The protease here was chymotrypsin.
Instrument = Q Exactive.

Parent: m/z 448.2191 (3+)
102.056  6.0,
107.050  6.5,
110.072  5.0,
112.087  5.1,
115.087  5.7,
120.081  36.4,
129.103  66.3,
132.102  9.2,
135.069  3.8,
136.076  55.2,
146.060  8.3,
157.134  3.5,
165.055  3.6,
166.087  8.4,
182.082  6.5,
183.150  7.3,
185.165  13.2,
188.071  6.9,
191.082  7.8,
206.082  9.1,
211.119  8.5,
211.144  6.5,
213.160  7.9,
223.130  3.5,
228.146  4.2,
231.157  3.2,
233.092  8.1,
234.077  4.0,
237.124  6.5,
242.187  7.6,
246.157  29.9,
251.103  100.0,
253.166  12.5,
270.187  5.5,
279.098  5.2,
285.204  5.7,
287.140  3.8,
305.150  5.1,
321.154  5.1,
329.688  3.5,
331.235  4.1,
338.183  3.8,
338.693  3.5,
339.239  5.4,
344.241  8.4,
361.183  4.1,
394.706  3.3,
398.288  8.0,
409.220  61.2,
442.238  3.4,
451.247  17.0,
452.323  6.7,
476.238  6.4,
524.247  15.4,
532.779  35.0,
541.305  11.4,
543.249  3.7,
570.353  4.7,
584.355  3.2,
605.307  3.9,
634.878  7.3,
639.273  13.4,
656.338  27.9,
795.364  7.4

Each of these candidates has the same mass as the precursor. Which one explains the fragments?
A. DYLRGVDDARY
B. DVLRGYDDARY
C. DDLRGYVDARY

Candidate A, DYLRGVDDARY.

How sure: confident, 99%
Matched peaks:
y1: 182.082
y2: 338.183
y3: 409.220
y4: 524.247
y5: 639.273
y7: 795.364
y8^2+: 476.238
y9^2+: 532.779
b2: 279.098
b5: 605.307
y2-NH3: 321.154
a2: 251.103
AR internal: 228.146
imm. R-NH3: 112.087
imm. Y: 136.076